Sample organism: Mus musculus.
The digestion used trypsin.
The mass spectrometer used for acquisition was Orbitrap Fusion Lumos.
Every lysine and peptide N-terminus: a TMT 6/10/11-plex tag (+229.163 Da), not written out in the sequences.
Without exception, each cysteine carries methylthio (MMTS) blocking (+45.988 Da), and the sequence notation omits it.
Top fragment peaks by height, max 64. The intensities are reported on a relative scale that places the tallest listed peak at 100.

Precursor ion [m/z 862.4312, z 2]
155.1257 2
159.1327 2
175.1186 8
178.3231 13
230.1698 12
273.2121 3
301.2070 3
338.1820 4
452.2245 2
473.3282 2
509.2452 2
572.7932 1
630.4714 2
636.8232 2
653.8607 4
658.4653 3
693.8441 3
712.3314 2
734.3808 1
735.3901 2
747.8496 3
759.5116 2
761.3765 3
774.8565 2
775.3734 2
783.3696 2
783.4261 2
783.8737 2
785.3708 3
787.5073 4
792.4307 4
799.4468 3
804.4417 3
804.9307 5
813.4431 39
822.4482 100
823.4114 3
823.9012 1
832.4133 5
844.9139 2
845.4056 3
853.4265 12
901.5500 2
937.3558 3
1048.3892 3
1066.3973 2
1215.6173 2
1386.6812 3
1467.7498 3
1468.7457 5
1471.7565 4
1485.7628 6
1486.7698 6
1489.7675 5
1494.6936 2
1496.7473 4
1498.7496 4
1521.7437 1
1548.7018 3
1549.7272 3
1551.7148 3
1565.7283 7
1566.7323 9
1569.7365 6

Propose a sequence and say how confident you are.
AKENY[Phospho]AGNYR
Estimated confidence: 99%

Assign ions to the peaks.
y1+ (175.12); cleaved tag (230.17); a1+ (273.21); b1+ (301.21); y2+ (338.18); y3+ (452.22); y4+ (509.25); b5++ (572.79); a2+ (630.47); b7++ (636.82); b2+ (658.47); b8++ (693.84); y9++ (712.33); a3+ (759.51); b9++ (775.37); b3+ (787.51); prec-H3PO4++ (813.44); prec-H2O++ (853.43); b4+ (901.55); y7+ (937.36); y8-H2O+ (1048.39); y8+ (1066.40); b6+ (1215.62); b8+ (1386.68)

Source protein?
Myosin-binding protein C, slow-type (Mybpc1, A0A571BEN1), residues 119 to 128.